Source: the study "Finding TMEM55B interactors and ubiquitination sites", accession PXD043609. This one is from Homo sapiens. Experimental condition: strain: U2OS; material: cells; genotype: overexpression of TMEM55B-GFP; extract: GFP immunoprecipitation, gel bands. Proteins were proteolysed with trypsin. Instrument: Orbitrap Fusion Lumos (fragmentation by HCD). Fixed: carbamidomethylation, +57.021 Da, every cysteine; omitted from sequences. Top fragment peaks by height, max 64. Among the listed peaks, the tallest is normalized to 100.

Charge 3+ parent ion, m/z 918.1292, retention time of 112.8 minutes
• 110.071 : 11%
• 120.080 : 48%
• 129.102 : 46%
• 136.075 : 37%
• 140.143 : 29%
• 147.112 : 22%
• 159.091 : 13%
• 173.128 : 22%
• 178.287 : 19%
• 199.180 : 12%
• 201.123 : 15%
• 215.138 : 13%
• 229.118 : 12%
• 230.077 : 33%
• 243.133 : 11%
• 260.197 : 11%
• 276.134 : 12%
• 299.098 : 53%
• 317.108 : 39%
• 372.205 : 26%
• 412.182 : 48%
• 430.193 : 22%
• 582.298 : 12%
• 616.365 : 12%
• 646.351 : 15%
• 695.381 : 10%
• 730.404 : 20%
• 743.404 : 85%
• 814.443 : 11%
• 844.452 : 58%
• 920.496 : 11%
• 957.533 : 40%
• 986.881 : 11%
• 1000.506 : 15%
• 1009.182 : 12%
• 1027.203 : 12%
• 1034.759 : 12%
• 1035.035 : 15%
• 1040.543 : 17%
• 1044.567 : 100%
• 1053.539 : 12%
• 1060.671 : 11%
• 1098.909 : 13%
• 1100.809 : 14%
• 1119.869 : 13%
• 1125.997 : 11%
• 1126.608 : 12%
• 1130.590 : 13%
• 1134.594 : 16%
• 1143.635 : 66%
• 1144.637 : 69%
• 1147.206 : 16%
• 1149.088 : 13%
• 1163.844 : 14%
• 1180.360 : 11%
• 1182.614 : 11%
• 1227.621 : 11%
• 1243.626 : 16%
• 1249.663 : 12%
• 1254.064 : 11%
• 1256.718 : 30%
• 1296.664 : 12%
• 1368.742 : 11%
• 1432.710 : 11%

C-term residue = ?
Lysine (K).

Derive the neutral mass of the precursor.
2751.366 Da, found by subtracting 1.00728 from the m/z and multiplying the difference by 3.

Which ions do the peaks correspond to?
1044.57,y9
1144.64,y10 M+1
1143.64,y10
844.45,y7
299.10,b3-H2O
412.18,b4-H2O
120.08,immonium F
129.10,y1-H2O
957.53,y8
317.11,b3
230.08,b2
1256.72,y11
173.13,internal-SI-CO
147.11,y1
430.19,b4
730.40,y6
201.12,internal-SI
215.14,internal-LE-CO
616.37,y5
276.13,internal-FQ
1126.61,y10-NH3
260.20,y2
243.13,internal-LE

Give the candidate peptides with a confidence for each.
DNSILEMTETSFQIVSLNNDQLLK
ID confidence: 0.99

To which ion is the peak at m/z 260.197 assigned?
Peak m/z 260.197 -> y2: the last 2 residues (LK), charge 1+.

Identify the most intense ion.
m/z 1044.567 is y9: the last 9 residues (SLNNDQLLK), charge 1+.